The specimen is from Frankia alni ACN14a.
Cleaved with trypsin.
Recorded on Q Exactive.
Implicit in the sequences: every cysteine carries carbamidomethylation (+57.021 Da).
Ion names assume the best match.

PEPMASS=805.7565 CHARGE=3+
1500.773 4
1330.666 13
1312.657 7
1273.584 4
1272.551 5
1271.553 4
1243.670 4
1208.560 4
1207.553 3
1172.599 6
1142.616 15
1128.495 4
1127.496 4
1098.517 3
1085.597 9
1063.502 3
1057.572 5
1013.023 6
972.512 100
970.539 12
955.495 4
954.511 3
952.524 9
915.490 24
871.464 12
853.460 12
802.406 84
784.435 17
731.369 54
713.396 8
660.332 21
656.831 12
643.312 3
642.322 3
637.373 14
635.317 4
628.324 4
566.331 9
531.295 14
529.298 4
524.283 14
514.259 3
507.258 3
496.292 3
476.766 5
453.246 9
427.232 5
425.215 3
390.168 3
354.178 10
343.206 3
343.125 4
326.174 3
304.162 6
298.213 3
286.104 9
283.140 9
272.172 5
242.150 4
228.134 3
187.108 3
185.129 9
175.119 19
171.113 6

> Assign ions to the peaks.
175.119 y1 +R, 304.162 y2 +E, 660.332 y5 +ENL, 731.369 y6 +A, 802.406 y7 +A, 915.490 y8 +I, 972.512 y9 +G, 1085.597 y10 +I, 1142.616 y11 +G, 1243.670 y12 +T, 354.178 b4, 425.215 b5 +A, 524.283 b6 +V, 637.373 b7 +L, 784.435 b8 +F, 871.464 b9 +S, 970.539 b10 +V, 1057.572 b11 +S, 1172.599 b12 +D, 1330.666 b14 +TG, 1500.773 b16 +IG, 514.259 y4-NH3, 642.322 y5-H2O, 507.258 b6-NH3, 853.460 b9-H2O, 952.524 b10-H2O, 1312.657 b14-H2O, 496.292 a6, 171.113 AV internal, 185.129 IA internal, 187.108 SV internal, 228.134 NL internal, 242.150 GIA internal, 283.140 PGQ internal, 453.246 PGQAV internal, 566.331 PGQAVL internal

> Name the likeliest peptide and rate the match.
- APGQAVLFSVSDTGIGIAAENLER 99%